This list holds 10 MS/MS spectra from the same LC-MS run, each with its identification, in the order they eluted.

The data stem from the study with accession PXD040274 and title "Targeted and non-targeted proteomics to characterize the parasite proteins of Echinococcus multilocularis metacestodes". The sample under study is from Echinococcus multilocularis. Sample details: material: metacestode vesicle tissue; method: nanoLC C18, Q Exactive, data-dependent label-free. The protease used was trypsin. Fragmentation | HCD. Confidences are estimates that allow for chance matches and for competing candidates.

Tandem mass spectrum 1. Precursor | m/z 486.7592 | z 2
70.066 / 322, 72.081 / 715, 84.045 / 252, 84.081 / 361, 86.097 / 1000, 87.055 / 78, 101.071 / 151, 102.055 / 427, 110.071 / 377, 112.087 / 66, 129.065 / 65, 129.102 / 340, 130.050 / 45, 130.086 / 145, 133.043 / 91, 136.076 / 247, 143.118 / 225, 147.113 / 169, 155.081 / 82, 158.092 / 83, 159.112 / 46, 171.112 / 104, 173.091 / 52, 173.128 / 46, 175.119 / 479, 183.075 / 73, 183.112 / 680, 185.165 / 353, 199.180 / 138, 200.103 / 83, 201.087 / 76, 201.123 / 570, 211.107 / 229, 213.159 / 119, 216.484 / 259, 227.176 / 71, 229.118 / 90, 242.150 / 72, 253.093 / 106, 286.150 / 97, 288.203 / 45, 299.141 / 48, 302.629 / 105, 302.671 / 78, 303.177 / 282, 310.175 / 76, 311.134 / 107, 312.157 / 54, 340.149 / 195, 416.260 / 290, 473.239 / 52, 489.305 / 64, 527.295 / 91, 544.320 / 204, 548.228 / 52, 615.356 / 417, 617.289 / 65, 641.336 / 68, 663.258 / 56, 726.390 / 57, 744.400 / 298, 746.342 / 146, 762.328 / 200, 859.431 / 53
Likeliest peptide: EVEAQLQR
Estimated confidence: 99%
Other possibilities: none found
Peaks accounted for:
72.081 → V immonium
84.045 → E-H2O immonium
86.097 → L/I immonium
101.071 → Q immonium
102.055 → a1
112.087 → R-NH3 immonium
158.092 → y1-NH3
173.091 → int(EA-CO)
175.119 → y1
183.075 → int(EA-H2O)
200.103 → int(AQ)
201.087 → int(EA)
201.123 → a2
211.107 → b2-H2O
229.118 → b2
242.150 → int(QL)
286.150 → y2-NH3
303.177 → y2
340.149 → b3-H2O
416.260 → y3
527.295 → y4-NH3
544.320 → y4
615.356 → y5
726.390 → y6-H2O
744.400 → y6

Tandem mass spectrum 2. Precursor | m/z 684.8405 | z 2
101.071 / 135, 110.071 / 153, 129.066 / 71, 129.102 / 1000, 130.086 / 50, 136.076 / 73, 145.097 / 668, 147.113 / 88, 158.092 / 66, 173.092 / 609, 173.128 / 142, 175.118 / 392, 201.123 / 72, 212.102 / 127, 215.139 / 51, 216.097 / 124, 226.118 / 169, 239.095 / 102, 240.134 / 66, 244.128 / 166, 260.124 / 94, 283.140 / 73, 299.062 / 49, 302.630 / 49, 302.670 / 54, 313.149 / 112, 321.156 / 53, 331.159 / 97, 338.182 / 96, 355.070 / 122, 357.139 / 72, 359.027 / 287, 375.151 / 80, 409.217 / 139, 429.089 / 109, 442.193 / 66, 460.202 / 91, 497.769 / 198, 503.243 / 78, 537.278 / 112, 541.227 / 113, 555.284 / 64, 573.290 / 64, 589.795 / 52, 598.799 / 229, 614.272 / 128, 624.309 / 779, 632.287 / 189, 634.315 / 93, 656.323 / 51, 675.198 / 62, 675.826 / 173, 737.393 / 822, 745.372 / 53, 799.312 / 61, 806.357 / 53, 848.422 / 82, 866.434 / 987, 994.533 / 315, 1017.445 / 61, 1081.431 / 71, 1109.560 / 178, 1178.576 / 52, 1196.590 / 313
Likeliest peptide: TASDKEISQAYR
Estimated confidence: 99%
Other possibilities: none found
Peaks accounted for:
101.071 → Q immonium
136.076 → Y immonium
145.097 → a2
158.092 → y1-NH3
173.092 → b2
173.128 → int(IS-CO)
175.118 → y1
201.123 → int(IS)
216.097 → int(SQ)
244.128 → int(DK)
260.124 → b3
313.149 → int(SDK-H2O)
321.156 → y2-NH3
331.159 → int(SDK)
338.182 → y2
357.139 → b4-H2O
375.151 → b4
409.217 → y3
460.202 → int(SDKE)
497.769 → y8++
503.243 → b5
537.278 → y4
555.284 → y9++
589.795 → y10-H2O++
598.799 → y10++
614.272 → b6-H2O
624.309 → y5
632.287 → b6
634.315 → y11++
737.393 → y6
745.372 → b7
848.422 → y7-H2O
866.434 → y7
994.533 → y8
1109.560 → y9
1178.576 → y10-H2O
1196.590 → y10

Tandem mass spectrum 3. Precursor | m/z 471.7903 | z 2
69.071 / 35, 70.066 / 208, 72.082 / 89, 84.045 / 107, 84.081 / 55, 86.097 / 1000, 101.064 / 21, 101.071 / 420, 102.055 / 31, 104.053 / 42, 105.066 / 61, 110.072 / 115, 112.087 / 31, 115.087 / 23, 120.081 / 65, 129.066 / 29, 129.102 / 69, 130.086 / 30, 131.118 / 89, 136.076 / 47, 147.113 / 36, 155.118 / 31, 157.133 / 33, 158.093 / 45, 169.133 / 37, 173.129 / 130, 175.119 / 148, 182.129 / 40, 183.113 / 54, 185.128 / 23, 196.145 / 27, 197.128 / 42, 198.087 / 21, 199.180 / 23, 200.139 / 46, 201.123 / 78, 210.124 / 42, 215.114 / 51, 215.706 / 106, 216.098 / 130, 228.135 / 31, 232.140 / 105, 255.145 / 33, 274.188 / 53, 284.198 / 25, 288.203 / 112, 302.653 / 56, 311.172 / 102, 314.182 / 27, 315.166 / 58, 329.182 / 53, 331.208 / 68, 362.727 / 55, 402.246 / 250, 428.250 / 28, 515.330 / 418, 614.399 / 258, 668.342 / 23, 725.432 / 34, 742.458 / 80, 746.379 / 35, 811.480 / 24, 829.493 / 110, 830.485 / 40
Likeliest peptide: ISQVIAVGR
Estimated confidence: 99%
Other possibilities: none found
Peaks accounted for:
72.082 → V immonium
84.045 → Q-NH3 immonium
86.097 → L/I immonium
101.071 → Q immonium
112.087 → R-NH3 immonium
157.133 → int(IA-CO)
158.093 → y1-NH3
173.129 → a2
175.119 → y1
183.113 → b2-H2O
185.128 → int(IA)
198.087 → int(SQ-H2O)
200.139 → int(QV-CO)
201.123 → b2
215.114 → y2-NH3
216.098 → int(SQ)
228.135 → int(QV)
232.140 → y2
284.198 → int(VIA)
311.172 → b3-H2O
314.182 → y3-NH3
315.166 → int(SQV)
329.182 → b3
331.208 → y3
402.246 → y4
428.250 → b4
515.330 → y5
614.399 → y6
725.432 → y7-NH3
742.458 → y7
811.480 → y8-H2O
829.493 → y8

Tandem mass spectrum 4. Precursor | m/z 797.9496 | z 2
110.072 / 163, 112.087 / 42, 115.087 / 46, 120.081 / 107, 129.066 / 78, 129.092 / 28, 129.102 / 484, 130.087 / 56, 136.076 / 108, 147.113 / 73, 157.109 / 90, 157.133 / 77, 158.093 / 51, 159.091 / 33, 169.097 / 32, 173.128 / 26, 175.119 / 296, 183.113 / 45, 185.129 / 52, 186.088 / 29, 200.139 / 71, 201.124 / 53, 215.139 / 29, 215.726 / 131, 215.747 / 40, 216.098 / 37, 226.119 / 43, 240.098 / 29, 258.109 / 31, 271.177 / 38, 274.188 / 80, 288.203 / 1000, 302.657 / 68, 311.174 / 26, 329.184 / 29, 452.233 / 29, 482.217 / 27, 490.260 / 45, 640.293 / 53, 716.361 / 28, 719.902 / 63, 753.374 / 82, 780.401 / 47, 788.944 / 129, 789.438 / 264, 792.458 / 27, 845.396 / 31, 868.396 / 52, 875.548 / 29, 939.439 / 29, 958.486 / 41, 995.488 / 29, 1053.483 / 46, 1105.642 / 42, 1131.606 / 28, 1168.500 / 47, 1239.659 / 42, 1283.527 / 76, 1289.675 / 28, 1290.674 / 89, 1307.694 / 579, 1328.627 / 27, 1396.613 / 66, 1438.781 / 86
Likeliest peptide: RPPLGAVALTESDIR
Estimated confidence: 90%
Other possibilities: none found
Peaks accounted for:
112.087 → R-NH3 immonium
129.066 → int(GA)
157.109 → y1-H2O
157.133 → int(AL-CO)
158.093 → y1-NH3
175.119 → y1
185.129 → int(AL)
215.139 → int(LT)
271.177 → y2-NH3
288.203 → y2
490.260 → y4
719.902 → y14++
788.944 → parent-H2O++
789.438 → parent-NH3++
875.548 → b9
1105.642 → b11
1131.606 → y11
1289.675 → b13-H2O
1290.674 → b13-NH3
1307.694 → b13
1438.781 → y14

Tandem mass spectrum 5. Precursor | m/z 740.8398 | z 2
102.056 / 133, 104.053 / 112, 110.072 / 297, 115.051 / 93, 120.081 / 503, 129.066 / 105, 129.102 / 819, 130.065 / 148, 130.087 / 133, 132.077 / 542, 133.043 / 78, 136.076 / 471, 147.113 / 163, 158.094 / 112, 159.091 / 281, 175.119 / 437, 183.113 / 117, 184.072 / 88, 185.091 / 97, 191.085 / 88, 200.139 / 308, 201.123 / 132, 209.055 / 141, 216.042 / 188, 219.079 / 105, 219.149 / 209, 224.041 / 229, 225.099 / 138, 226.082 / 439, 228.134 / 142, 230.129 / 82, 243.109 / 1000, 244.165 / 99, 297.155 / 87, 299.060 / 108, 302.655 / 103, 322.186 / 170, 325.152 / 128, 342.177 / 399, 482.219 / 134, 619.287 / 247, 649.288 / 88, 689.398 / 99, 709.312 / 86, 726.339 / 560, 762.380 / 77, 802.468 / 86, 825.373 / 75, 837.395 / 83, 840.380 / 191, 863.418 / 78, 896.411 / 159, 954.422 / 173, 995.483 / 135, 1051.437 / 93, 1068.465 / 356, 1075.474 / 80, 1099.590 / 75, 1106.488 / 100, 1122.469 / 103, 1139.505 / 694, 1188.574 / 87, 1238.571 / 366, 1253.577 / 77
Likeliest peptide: NQVANNNPFC(cam)FR
Estimated confidence: 99%
Other possibilities: none found
Peaks accounted for:
120.081 → F immonium
133.043 → C(cam) immonium
158.094 → y1-NH3
175.119 → y1
200.139 → int(QV-CO)
225.099 → b2-H2O
226.082 → b2-NH3
228.134 → int(QV)
243.109 → b2
322.186 → y2
325.152 → b3-NH3
342.177 → b3
482.219 → y3
709.312 → y5-NH3
726.339 → y5
840.380 → y6
954.422 → y7
1051.437 → y8-NH3
1068.465 → y8
1122.469 → y9-NH3
1139.505 → y9
1238.571 → y10

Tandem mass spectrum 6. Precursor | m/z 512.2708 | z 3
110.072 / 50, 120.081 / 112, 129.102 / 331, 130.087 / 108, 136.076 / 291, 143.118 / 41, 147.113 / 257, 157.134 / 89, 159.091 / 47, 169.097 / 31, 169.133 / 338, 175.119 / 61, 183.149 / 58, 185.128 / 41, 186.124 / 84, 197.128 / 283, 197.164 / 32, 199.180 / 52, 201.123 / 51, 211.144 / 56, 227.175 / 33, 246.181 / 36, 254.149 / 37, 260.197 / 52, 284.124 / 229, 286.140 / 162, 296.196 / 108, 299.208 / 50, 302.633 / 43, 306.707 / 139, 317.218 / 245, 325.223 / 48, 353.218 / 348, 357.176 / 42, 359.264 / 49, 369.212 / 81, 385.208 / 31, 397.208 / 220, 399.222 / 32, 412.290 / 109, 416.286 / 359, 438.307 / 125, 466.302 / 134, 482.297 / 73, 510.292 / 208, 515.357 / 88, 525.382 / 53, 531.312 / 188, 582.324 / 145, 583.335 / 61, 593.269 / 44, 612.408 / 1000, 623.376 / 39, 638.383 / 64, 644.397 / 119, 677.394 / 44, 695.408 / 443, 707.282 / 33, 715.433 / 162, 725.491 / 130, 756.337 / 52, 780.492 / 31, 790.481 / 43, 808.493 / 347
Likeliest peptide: LSSC(cam)MGAIAIGDLVK
Estimated confidence: 90%
Other possibilities: none found
Peaks accounted for:
129.102 → y1-H2O
130.087 → y1-NH3
147.113 → y1
201.123 → b2
246.181 → y2
359.264 → y3
531.312 → y5
644.397 → y6
707.282 → b7
715.433 → y7

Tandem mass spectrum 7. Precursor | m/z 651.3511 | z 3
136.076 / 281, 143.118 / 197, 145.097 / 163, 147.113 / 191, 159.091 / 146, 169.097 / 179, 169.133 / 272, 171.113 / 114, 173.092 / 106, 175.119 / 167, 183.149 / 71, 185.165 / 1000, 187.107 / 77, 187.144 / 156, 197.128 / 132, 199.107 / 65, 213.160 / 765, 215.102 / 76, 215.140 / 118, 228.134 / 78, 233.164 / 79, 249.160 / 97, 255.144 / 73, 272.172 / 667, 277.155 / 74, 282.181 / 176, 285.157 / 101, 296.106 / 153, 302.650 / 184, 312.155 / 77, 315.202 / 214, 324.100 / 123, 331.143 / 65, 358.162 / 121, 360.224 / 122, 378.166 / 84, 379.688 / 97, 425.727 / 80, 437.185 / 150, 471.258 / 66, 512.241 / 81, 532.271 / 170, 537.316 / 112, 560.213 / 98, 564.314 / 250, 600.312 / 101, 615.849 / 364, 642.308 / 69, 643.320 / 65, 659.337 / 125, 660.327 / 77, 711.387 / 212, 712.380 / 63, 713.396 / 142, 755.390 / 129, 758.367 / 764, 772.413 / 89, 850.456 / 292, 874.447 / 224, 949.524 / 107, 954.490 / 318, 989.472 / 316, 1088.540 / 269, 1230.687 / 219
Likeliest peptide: TAC(cam)YLIPALVHIEAQPR
Estimated confidence: 99%
Other possibilities: none found
Peaks accounted for:
136.076 → Y immonium
145.097 → a2
173.092 → b2
175.119 → y1
255.144 → y2-NH3
272.172 → y2
282.181 → int(IPA)
425.727 → y7++
437.185 → int(C(cam)YL)
600.312 → y5
615.849 → y11++
713.396 → y6
850.456 → y7
949.524 → y8
1230.687 → y11
Likely also present: VLVDYFGFNVK (2+), giving y1 147.113, b2 213.160, y3 360.224, y5 564.314, y6 711.387, y7 874.447, y8 989.472, y9 1088.540

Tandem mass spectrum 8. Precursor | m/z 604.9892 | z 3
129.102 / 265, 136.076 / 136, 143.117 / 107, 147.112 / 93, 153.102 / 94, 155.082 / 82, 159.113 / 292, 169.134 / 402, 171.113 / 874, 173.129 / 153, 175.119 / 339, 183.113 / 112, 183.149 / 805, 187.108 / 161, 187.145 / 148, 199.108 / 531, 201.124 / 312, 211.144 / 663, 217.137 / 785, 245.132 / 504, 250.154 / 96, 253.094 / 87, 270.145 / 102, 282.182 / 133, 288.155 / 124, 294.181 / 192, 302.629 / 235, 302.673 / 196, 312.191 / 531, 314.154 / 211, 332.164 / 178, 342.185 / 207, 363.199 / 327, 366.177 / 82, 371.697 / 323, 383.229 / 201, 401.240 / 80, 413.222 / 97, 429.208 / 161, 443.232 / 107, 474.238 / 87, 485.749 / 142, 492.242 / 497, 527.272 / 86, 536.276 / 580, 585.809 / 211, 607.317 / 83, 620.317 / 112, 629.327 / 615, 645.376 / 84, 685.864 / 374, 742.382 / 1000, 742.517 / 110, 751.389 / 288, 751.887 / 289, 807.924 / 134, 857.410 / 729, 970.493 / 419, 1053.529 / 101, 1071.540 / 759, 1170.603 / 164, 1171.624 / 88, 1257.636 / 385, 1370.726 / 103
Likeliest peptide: TPLMLSVTLDHLESTR
Estimated confidence: 99%
Other possibilities: none found
Peaks accounted for:
159.113 → int(SV-CO)
171.113 → a2
173.129 → int(LS-CO)
175.119 → y1
183.113 → int(LS-H2O)
183.149 → int(PL-CO)
187.108 → int(SV)
199.108 → b2
201.124 → int(LS)
211.144 → int(PL)
217.137 → int(LM-CO)
245.132 → int(LM)
253.094 → int(DH)
270.145 → int(SVT-H2O)
288.155 → int(SVT)
294.181 → b3-H2O
312.191 → b3
314.154 → int(MLS-H2O)
332.164 → int(MLS)
342.185 → int(PLM)
363.199 → y3
366.177 → int(LDH)
371.697 → y6++
401.240 → int(LSVT)
429.208 → y7++
443.232 → b4
485.749 → y8++
492.242 → y4
527.272 → y9-H2O++
536.276 → y9++
585.809 → y10++
620.317 → y11-H2O++
629.327 → y11++
685.864 → y12++
742.382 → y6
751.389 → y13++
751.887 → y13++ isotope
807.924 → y14++
857.410 → y7
970.493 → y8
1053.529 → y9-H2O
1071.540 → y9
1170.603 → y10
1257.636 → y11
1370.726 → y12

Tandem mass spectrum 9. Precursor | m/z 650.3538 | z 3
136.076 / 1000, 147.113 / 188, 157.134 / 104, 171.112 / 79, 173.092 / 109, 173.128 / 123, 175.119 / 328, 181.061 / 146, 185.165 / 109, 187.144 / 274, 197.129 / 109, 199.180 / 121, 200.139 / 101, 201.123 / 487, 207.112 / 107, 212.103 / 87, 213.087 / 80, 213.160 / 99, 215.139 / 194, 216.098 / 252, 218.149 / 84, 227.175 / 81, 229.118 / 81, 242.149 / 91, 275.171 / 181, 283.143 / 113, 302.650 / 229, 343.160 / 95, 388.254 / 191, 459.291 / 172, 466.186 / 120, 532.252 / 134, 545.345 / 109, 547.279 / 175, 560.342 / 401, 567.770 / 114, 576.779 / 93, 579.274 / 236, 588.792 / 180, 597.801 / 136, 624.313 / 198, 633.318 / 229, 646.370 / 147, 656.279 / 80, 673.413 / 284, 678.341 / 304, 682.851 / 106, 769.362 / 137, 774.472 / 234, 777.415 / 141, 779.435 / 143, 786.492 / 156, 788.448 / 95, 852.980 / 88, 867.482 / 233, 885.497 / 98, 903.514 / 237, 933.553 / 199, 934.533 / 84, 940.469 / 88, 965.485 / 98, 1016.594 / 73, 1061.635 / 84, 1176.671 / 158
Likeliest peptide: SQGTGGTALDKFLQSVIAR
Estimated confidence: 90%
Other possibilities: none found
Peaks accounted for:
175.119 → y1
216.098 → b2
545.345 → y5
779.435 → y15-H2O++
786.492 → y7
788.448 → y15++
867.482 → y17++
933.553 → y8
1061.635 → y9
1176.671 → y10

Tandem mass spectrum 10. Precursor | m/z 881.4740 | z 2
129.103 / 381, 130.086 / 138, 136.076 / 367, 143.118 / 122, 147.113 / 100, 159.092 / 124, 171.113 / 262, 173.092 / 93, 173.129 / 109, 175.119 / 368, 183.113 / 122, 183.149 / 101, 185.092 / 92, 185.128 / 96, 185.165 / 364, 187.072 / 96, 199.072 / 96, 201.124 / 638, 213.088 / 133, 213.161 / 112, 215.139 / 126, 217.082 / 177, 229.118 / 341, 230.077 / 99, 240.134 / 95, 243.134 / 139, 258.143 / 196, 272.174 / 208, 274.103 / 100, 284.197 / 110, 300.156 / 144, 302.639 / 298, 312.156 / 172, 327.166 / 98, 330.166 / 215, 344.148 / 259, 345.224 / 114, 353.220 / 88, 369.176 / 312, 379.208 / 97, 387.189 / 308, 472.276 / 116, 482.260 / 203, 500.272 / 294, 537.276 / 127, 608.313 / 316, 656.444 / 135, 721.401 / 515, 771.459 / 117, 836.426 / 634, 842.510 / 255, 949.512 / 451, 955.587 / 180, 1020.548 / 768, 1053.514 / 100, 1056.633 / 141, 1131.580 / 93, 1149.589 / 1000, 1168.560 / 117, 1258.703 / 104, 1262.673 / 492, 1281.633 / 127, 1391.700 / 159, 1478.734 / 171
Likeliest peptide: IGLSEIEALDIASAFGR
Estimated confidence: 99%
Other possibilities: none found
Peaks accounted for:
143.118 → a2
171.113 → b2
173.129 → int(LS-CO)
175.119 → y1
183.113 → int(LS-H2O)
185.128 → int(AL)
199.072 → int(SE-H2O)
201.124 → int(LS)
215.139 → int(EI-CO)
217.082 → int(SE)
229.118 → int(LD)
240.134 → int(GLS-H2O)
243.134 → int(EI)
258.143 → int(GLS)
284.197 → b3
300.156 → int(ALD)
312.156 → int(LSE-H2O)
330.166 → int(LSE)
353.220 → b4-H2O
379.208 → y3
387.189 → int(GLSE)
472.276 → a5
482.260 → b5-H2O
500.272 → b5
537.276 → y5
608.313 → y6
721.401 → y7
836.426 → y8
949.512 → y9
1020.548 → y10
1131.580 → y11-H2O
1149.589 → y11
1262.673 → y12
1391.700 → y13
1478.734 → y14